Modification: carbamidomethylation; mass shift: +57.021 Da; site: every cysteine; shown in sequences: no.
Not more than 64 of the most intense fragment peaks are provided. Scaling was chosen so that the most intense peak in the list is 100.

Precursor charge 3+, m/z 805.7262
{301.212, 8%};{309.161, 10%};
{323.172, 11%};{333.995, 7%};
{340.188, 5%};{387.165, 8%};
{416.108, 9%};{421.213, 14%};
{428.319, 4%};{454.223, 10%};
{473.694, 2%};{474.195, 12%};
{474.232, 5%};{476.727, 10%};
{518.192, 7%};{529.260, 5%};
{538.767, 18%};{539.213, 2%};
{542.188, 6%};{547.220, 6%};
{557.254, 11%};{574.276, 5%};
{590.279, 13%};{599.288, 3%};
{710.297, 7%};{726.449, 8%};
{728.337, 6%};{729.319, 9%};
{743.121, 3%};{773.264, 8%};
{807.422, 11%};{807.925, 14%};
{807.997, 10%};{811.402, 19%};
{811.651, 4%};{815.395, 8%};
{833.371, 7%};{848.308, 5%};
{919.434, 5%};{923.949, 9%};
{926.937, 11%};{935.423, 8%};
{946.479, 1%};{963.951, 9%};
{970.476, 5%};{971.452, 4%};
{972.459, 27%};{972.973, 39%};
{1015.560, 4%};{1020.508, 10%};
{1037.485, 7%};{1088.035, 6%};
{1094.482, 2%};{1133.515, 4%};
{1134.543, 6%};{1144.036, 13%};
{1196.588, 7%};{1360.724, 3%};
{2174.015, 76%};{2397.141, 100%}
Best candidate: QLTEPSGNRLDAYEIEASHER
Match probability: 0.90
PTMs: none
Molecular formula: C101H159N31O38
Theoretical neutral mass: 2414.1462 Da
Error: +4.4 ppm
Explained intensity: 28%
Bond coverage: 9 of 20
Protein: F-ATPase gamma subunit (CHLRE_15g635850v5, A0A2K3CWG2)
Protein positions: 226-246
Stretches of unproven order: T3-E4, S6-A12, A17-R21
Labelled peaks:
- 421.21: y7^2
- 454.22: b4-H2O
- 476.73: y8-H2O^2
- 599.29: y5
- 728.34: y6
- 923.95: y16^2
- 963.95: y17-NH3^2
- 970.48: y8
- 972.46: y17^2
- 1133.52: y9
- 1144.04: y20^2
- 2174.02: y19

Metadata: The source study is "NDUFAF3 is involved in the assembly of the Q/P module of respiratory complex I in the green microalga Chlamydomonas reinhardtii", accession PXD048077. The sample originates from Chlamydomonas reinhardtii. The sample: material: purified mitochondria; extract: immunoprecipitation eluate. Digestion: trypsin. MS instrument: Q Exactive.